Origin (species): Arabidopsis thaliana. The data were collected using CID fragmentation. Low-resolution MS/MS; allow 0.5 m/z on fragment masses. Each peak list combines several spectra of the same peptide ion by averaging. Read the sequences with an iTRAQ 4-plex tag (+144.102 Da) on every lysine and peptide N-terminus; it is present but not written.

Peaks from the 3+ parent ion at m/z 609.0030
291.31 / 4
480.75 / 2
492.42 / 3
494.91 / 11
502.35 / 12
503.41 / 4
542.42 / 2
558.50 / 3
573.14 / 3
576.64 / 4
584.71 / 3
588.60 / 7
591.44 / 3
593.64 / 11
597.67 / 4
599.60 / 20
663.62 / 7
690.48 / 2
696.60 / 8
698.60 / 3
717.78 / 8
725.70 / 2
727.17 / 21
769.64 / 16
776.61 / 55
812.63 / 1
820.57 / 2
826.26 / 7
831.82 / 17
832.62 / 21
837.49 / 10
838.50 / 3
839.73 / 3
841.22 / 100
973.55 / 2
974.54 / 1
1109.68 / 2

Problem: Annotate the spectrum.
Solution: 492.42: y4+, 837.49: y7+ +EES, 1109.68: y8+ +K, 727.17: y11++ +ELT, 776.61: y12++ +V, 502.35: b3+ +EVE, 494.91: b6++ +LTK, 769.64: b11++, 826.26: b12++ +L, 503.41: b3+ M+1, 838.50: y7+ M+1

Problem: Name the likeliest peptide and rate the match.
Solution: EVELTKEESGFLR (99%)

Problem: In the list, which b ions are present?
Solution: b3, b6, b11 and b12.